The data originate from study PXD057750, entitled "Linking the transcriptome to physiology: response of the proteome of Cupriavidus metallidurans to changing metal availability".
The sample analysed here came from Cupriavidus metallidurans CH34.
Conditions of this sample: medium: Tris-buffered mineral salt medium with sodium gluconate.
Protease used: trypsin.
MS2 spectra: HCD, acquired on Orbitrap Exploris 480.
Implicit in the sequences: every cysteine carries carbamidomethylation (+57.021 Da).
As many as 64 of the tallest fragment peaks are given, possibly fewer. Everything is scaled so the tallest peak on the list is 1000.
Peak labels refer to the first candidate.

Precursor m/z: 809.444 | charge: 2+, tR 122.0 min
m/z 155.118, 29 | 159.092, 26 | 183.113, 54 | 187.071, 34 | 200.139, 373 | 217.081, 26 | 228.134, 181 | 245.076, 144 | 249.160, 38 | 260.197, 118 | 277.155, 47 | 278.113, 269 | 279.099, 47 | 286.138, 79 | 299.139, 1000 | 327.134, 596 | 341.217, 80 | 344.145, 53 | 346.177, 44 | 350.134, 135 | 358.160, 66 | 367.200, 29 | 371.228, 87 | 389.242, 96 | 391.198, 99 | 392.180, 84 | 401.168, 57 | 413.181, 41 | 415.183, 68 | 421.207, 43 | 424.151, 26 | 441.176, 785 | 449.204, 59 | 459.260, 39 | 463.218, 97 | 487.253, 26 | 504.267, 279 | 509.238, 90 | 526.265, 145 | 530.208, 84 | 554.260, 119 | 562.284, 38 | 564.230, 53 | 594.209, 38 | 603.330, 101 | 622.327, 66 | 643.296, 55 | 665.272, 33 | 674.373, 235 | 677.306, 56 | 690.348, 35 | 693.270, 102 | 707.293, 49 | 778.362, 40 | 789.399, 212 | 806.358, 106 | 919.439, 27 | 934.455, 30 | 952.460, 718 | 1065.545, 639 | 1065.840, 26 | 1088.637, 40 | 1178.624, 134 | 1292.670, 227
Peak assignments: 260.197 = y2 | 1088.637 = y11 | 245.076 = b2 | 358.160 = b3 | 371.228 = y4-NH3 | 217.081 = a2
Rank 1: DELTAGQVGFVIAGIK
Probability: 90%
Other candidates: none
Modified residues: none; Elemental formula: C73H120N18O23; Theoretical neutral mass: 1616.8774 Da; Explained intensity: 5%; Cleavages seen: 4 of 15; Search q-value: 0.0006; Protein match: Elongation factor 4 (lepA, Q1LKM8); Taxon: Cupriavidus metallidurans; Measured neutral mass: 1616.873 Da; Order not shown by the fragments: D1-E2, T4-A5, G6-G14, I15-K16